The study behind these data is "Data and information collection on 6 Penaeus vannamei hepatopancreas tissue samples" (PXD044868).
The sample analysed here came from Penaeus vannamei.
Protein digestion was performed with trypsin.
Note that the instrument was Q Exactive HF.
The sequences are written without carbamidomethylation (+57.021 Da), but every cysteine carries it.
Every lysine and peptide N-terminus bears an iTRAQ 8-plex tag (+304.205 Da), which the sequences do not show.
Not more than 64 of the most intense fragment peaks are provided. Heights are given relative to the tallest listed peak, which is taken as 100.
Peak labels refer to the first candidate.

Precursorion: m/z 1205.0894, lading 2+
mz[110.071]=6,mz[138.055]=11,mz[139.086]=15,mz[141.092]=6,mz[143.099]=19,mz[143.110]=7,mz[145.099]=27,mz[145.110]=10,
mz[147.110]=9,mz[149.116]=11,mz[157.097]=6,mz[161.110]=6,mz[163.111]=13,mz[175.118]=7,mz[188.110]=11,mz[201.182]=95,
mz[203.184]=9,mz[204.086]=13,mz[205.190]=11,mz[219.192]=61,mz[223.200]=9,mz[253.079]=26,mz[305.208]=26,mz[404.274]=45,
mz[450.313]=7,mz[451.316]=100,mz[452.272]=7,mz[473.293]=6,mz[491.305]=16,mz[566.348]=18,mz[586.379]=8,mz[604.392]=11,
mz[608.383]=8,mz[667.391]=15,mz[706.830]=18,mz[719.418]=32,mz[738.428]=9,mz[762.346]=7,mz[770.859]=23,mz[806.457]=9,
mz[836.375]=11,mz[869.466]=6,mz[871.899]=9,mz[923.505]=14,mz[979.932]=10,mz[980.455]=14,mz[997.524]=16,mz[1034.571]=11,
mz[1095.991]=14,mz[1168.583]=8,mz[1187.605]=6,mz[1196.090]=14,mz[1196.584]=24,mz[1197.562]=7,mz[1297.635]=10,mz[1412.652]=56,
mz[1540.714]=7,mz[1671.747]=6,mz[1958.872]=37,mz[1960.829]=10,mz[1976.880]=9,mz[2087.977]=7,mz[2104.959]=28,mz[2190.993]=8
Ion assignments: y1 +K (451.32) | y2 +D (566.35) | y3 +T (667.39) | y4 +A (738.43) | y5 +M (869.47) | y6 +Q (997.52) | b2 +FR (608.38) | b4 +WE (923.51) | b6 +MN (1168.58) | b7 +E (1297.64) | b8 +D (1412.65) | b8^2 (706.83) | b9 +Q (1540.71) | b9^2 (770.86) | b10 +M (1671.75) | b10^2 (836.38) | b11^2 +A (871.90) | b13 +TD (1958.87) | b13^2 (979.93) | b9-NH3^2 (762.35) | parent-H2O^2 (1196.09) | parent-NH3^2 (1196.58)
Matches:
  FRWEMNEDQMATDK: 99%
Elemental formula: C90[13C]14H161N27[15N]2O32S2
Monoisotopic mass: 2408.1714 Da
Error: -3.0 ppm
Intensity explained: 39%
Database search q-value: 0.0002
Species: Penaeus vannamei